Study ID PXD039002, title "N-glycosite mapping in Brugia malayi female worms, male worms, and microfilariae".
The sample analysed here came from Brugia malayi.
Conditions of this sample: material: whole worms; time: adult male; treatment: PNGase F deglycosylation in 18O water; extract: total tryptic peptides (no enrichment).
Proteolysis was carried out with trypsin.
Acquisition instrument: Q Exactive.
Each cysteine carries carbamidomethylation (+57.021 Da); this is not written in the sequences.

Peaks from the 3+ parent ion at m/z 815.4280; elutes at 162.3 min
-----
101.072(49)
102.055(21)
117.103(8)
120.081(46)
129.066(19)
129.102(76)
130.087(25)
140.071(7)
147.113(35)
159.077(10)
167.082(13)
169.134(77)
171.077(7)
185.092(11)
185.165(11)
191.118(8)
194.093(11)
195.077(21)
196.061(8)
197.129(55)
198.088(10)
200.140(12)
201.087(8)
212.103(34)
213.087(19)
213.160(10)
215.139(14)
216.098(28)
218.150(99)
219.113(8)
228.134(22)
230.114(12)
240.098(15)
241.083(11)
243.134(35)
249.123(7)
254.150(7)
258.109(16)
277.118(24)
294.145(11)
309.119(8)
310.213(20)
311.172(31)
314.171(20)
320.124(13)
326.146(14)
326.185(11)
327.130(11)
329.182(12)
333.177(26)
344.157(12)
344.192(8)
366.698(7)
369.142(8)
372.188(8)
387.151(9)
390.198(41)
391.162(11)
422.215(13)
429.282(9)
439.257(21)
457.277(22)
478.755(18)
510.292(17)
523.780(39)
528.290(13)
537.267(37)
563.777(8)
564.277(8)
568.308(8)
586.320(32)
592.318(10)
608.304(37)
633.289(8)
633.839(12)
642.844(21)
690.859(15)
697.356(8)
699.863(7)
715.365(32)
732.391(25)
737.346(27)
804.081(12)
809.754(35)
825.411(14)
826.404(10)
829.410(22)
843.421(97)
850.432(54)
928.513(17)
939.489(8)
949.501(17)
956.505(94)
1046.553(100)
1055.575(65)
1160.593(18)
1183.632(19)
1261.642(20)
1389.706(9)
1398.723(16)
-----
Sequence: KGGTLEEQIVQTNPVLEAFGN[Deamidated]AK
Chance of being right: 99%
Modified residues: deamidation on N21 | Formula: C107H174N28O37 | Precursor mass error: +1.1 ppm | Share of listed intensity explained: 86% | Cleavages seen: 19 of 22
Explained peaks:
y1: 147.113
y2: 218.150
y3: 333.177
y4: 390.198
y5: 537.267
y6: 608.304
y7: 737.346
y8: 850.432
y9: 949.501
y10: 1046.553
y10++: 523.780
y11: 1160.593
y12: 1261.642
y13: 1389.706
b4: 344.192
b5: 457.277
b6: 586.320
b7: 715.365
b8: 843.421
b8++: 422.215
b9: 956.505
b9++: 478.755
b10: 1055.575
b10++: 528.290
b11: 1183.632
b11++: 592.318
b12++: 642.844
b13: 1398.723
b13++: 699.863
y1-H2O: 129.102
y1-NH3: 130.087
y2-H2O: 200.140
y4-H2O: 372.188
b4-H2O: 326.185
b6-H2O: 568.308
b7-H2O: 697.356
b8-H2O: 825.411
b12-H2O++: 633.839
b13-H2O++: 690.859
a5: 429.282
a9: 928.513
precursor-NH3+++: 809.754
int(GT): 159.077
int(PV-CO): 169.134
int(IV-CO): 185.165
int(AF-CO): 191.118
int(PV): 197.129
int(TN-H2O): 198.088
int(EA): 201.087
int(NP): 212.103
int(IV): 213.160
int(TL): 215.139
int(TN): 216.098
int(AF): 219.113
int(VQ): 228.134
int(QT): 230.114
int(EQ-H2O): 240.098
int(LE): 243.134
int(EQ): 258.109
int(PVL): 310.213
int(NPV): 311.172
int(LEA): 314.171
int(FGN[Deamidated]): 320.124
int(QTN-H2O): 326.146
int(VQT): 329.182
int(QTN): 344.157
int(EEQ-H2O): 369.142
int(EEQ): 387.151
int(AFGN[Deamidated]): 391.162
int(PVLE): 439.257
int(PVLEA): 510.292
Imm-Q: 101.072
Imm-E: 102.055
Imm-F: 120.081